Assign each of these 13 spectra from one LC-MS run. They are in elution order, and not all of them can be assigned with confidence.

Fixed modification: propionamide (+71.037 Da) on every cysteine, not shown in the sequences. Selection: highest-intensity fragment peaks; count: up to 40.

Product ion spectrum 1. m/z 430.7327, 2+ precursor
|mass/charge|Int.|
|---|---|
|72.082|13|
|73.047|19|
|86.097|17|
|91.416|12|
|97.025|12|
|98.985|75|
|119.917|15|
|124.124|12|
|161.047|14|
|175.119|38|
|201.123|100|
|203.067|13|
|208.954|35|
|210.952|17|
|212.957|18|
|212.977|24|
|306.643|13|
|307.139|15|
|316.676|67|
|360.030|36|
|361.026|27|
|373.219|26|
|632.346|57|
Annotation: no ion series assigned
Best match: not identified
Precursor neutral mass: 859.451 Da

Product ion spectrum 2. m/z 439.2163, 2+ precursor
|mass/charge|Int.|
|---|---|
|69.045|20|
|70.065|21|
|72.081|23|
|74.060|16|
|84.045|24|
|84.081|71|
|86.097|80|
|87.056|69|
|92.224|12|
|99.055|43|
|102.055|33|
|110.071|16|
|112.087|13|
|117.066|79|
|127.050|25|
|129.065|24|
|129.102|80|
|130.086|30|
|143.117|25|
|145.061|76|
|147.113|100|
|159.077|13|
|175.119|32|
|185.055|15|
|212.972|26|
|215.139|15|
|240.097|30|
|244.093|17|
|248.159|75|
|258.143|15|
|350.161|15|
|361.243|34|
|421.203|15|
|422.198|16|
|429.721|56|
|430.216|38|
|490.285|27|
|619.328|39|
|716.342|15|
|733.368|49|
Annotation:
  74.060 immonium T
  84.045 immonium E-H2O
  84.081 immonium K-NH3
  86.097 immonium L/I
  87.056 immonium N
  102.055 immonium E
  117.066 a2
  127.050 b2-H2O
  129.102 y1-H2O
  130.086 y1-NH3
  145.061 b2
  147.113 y1
  215.139 internal LT
  244.093 internal NE
  248.159 y2
  361.243 y3
  490.285 y4
  619.328 y5
  716.342 y6-NH3
  733.368 y6
Best match: GSNEELTK
Assignment confidence: firm, 99%
Next best: n/a
Calculated mass: 876.4189 Da
Share of listed intensity explained: 67%
Precursor neutral mass: 876.418 Da

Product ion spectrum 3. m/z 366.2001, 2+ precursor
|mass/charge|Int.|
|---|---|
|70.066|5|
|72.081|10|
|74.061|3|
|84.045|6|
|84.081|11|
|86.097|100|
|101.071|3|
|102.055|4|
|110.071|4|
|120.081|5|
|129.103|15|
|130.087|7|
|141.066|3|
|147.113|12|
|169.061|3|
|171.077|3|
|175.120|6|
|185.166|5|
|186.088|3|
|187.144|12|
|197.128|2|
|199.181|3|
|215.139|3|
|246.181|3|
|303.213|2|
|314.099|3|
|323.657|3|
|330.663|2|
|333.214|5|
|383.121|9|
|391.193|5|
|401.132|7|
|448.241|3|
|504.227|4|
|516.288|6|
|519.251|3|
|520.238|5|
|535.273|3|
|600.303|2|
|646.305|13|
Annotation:
  70.066 immonium P
  72.081 immonium V
  84.081 immonium K-NH3
  129.103 y1-H2O
  130.087 y1-NH3
  147.113 y1
  333.214 y3
  448.241 y4
Best match: SPVDVSK
Assignment confidence: tentative, 60%
Next best: n/a
Precursor neutral mass: 730.386 Da

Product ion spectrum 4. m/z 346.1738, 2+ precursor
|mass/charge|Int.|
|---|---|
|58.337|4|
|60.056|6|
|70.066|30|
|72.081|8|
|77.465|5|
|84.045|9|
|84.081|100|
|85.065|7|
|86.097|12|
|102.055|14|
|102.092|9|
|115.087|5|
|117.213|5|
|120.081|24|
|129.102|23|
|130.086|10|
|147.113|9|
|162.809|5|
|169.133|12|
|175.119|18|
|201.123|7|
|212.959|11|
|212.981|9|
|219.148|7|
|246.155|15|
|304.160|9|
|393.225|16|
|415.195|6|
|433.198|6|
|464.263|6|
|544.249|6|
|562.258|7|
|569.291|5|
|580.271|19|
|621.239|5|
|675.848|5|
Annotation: no ion series assigned
Best match: none found
Precursor neutral mass: 690.333 Da

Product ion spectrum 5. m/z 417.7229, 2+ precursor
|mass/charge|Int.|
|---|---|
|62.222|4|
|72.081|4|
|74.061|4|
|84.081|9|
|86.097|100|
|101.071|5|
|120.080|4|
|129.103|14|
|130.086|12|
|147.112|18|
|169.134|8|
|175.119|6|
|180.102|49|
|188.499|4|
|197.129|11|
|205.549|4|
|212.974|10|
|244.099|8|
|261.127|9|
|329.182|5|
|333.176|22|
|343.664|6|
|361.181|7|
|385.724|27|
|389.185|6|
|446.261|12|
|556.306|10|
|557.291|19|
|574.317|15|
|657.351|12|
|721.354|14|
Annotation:
  84.081 immonium K-NH3
  86.097 immonium L/I
  101.071 immonium Q
  129.103 y1-H2O
  130.086 y1-NH3
  147.112 y1
  197.129 b2-CH4SO
  261.127 b2
  329.182 y6-CH4SO²⁺
  333.176 y3
  361.181 y6²⁺
  385.724 parent-CH4SO²⁺
  389.185 b3
  446.261 y4
  556.306 y5-H2O
  557.291 y5-NH3
  574.317 y5
  721.354 y6
Best match: LM[Oxidation]QLGEK
Assignment confidence: good, 90%
Next best: n/a
Calculated mass: 833.4317 Da
Share of listed intensity explained: 72%
Precursor neutral mass: 833.431 Da

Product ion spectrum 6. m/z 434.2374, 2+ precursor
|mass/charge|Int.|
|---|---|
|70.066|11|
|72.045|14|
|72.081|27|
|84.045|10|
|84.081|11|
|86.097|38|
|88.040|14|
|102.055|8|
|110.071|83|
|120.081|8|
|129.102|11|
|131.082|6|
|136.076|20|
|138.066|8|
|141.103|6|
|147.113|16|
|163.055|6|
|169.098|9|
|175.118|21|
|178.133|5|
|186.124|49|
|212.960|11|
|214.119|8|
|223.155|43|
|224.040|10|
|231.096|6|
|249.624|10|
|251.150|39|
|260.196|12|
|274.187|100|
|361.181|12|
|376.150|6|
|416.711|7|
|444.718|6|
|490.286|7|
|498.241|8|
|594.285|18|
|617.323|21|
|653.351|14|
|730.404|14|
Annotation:
  72.081 immonium V
  84.045 immonium E-H2O
  86.097 immonium L/I
  88.040 immonium D
  102.055 immonium E
  110.071 immonium H
  175.118 y1
  223.155 a2
  251.150 b2
  274.187 y2
  594.285 b5
  617.323 y5
  730.404 y6
Best match: HLEVDVR
Assignment confidence: tentative, 50%
Next best: n/a
Precursor neutral mass: 866.460 Da

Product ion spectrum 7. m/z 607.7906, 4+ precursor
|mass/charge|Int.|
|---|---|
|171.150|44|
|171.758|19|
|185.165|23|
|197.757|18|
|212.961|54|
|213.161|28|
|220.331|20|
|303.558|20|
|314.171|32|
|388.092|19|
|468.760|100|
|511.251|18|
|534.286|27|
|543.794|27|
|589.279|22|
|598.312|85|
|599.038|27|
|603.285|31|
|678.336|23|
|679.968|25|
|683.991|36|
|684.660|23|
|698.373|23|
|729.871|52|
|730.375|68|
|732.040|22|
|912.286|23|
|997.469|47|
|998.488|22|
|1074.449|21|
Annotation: no ion series assigned
Best match: not identified
Precursor neutral mass: 2427.133 Da

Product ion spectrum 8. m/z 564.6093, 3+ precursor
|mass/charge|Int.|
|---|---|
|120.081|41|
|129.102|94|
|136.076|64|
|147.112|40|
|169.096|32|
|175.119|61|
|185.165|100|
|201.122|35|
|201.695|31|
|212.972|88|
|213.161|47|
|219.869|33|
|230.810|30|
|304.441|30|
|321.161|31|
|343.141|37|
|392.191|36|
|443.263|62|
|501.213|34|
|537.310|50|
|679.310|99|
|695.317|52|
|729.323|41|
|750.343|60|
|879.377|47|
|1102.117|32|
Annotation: no ion series assigned
Best match: unidentified
Precursor neutral mass: 1690.806 Da

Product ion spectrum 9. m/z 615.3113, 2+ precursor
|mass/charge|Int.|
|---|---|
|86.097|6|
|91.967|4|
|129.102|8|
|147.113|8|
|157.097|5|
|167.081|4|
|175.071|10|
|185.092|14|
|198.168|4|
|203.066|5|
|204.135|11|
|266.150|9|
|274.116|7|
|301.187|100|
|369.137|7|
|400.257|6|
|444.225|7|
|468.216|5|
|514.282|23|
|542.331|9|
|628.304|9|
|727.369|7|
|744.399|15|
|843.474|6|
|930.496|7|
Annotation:
  129.102 y1-H2O
  147.113 y1
  175.071 internal SS
  204.135 y2
  266.150 internal PAP
  301.187 y3
  727.369 y9
Best match: KSSEAGGSGPAPGK
Assignment confidence: fair, 80%
Next best: n/a
Precursor neutral mass: 1228.608 Da

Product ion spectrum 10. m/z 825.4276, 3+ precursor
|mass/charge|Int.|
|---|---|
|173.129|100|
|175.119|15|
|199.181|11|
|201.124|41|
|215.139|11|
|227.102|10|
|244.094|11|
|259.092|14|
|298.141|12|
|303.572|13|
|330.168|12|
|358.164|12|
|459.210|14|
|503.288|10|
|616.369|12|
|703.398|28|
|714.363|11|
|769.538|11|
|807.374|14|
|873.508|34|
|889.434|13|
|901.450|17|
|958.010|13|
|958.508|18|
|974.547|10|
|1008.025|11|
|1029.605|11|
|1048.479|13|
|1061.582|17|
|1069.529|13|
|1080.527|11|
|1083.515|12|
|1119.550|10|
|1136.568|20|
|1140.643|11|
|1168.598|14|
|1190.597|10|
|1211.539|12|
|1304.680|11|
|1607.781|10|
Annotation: no ion series assigned
Best match: unknown
Precursor neutral mass: 2473.261 Da

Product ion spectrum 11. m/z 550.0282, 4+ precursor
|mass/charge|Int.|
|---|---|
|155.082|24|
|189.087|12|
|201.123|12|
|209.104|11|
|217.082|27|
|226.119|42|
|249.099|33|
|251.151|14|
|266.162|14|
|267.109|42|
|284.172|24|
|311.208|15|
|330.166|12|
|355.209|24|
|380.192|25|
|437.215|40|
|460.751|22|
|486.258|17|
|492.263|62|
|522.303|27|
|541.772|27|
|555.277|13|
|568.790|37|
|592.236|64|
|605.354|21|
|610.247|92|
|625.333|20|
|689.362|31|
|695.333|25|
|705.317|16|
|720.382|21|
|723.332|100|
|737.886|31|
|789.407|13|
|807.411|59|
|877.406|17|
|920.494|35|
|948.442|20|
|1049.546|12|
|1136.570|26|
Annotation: no ion series assigned
Best match: not identified
Precursor neutral mass: 2196.084 Da

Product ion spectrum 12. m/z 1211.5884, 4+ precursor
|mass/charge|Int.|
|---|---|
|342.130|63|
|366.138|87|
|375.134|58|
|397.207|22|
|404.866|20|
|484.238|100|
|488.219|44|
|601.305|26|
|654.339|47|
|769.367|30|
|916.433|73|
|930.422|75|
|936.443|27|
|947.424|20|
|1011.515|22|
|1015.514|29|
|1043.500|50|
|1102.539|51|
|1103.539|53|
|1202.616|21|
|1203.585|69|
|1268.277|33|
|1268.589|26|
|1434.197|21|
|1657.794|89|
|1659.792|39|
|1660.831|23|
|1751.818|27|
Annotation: no ion series assigned
Best match: unidentified
Precursor neutral mass: 4842.324 Da

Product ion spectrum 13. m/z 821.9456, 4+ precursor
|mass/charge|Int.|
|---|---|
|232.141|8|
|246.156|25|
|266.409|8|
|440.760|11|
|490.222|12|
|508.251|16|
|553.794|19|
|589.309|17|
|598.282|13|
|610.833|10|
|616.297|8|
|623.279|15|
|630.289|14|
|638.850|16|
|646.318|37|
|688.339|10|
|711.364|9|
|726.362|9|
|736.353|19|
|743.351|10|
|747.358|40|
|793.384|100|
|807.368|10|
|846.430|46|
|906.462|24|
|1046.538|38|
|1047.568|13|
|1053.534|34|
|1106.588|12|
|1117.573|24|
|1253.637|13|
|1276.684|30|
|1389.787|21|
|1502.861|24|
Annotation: no ion series assigned
Best match: no confident match
Precursor neutral mass: 3283.753 Da

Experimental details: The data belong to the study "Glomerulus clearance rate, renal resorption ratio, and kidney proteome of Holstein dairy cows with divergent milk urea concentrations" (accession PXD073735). The sample comes from Bos taurus. Proteolysis was carried out with trypsin. The spectra were recorded on Q Exactive HF.